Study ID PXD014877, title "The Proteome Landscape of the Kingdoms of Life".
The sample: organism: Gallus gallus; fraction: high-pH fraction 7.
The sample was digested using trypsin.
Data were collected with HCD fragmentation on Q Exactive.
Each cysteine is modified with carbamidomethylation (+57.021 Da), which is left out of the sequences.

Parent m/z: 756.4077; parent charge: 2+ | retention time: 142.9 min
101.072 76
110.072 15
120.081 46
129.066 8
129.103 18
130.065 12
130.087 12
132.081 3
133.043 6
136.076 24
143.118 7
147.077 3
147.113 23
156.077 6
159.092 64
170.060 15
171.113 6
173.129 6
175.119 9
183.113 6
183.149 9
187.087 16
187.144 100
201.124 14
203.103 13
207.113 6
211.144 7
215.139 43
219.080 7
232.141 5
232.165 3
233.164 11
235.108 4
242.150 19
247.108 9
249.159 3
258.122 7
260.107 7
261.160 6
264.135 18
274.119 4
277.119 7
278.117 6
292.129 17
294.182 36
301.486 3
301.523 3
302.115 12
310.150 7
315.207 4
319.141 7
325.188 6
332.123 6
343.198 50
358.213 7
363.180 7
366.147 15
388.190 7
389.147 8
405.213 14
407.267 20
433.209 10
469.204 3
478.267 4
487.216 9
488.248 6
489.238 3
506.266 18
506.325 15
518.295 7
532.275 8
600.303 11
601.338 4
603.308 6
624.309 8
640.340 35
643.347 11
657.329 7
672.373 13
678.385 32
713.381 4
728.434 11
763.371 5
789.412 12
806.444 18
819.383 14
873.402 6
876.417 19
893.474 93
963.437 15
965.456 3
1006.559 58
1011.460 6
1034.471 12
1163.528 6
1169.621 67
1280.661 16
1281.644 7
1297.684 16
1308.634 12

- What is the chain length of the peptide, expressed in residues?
  13 residues long.

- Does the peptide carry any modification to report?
  Nope.

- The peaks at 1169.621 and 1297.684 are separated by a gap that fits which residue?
  The residue matching the gap of 128.063 is glutamine (Q), residue mass 128.059.

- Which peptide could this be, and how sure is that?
  TLQYLSQGDVIFK
Confidence in the match: 0.99
Other possibilities: none in contention

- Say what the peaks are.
  187.14  a2
893.47  y8
101.07  immonium Q
1169.62  y10
1006.56  y9
343.20  b3
120.08  immonium F
215.14  b2
294.18  y2
640.34  y11-H2O^2
678.39  y6
136.08  immonium Y
147.11  y1
407.27  y3
242.15  int LQ
264.14  int QY-CO
129.10  y1-H2O
506.27  b4
806.44  y7
292.13  int QY
1297.68  y11
1280.66  y11-NH3
405.21  int LQY
201.12  int LS
789.41  y7-NH3
130.09  y1-NH3
233.16  int IF-CO
518.30  int LQYL
261.16  int IF
488.25  b4-H2O
183.11  int LS-H2O
173.13  int LS-CO
325.19  b3-H2O
601.34  b5-H2O
315.21  a3
478.27  a4
489.24  b4-NH3

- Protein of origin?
  Small ribosomal subunit protein mS25 (MRPS25, E1BSI6, Gallus gallus), residues 12 to 24.